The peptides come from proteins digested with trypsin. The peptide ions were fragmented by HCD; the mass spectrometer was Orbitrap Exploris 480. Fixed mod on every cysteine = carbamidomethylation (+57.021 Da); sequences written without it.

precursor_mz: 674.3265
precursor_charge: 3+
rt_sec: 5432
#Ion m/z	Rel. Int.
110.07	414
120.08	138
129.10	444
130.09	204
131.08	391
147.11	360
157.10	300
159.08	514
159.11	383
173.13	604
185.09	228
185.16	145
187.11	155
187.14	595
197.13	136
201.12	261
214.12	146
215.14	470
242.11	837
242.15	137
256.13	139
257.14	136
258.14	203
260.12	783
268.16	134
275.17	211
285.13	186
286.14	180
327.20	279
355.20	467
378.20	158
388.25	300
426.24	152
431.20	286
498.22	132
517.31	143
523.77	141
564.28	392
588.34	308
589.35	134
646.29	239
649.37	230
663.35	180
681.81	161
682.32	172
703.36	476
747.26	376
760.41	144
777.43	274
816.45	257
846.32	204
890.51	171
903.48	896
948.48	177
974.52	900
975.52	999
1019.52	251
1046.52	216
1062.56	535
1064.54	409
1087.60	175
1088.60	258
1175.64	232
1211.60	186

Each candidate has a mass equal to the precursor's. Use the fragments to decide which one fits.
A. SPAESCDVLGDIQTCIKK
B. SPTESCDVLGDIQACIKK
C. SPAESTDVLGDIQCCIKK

Candidate A: SPAESCDVLGDIQTCIKK.

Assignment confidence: confident
Fragment annotation: 129.10 is y1-H2O+ | 130.09 is y1-NH3+ | 147.11 is y1+ | 157.10 is a2+ | 185.09 is b2+ | 256.13 is b3+ | 649.37 is y5+ | 747.26 is b7+ | 777.43 is y6+ | 846.32 is b8+ | 890.51 is y7+ | 1062.56 is y9+ | 1175.64 is y10+
Further peaks fit a co-eluting peptide: SATLASIDAELQK/2 at m/z 673.86, with 159.08 is b2+ | 260.12 is b3+ | 275.17 is y2+ | 388.25 is y3+ | 588.34 is y5+ | 703.36 is y6+ | 816.45 is y7+ | 903.48 is y8+ | 974.52 is y9+ | 1087.60 is y10+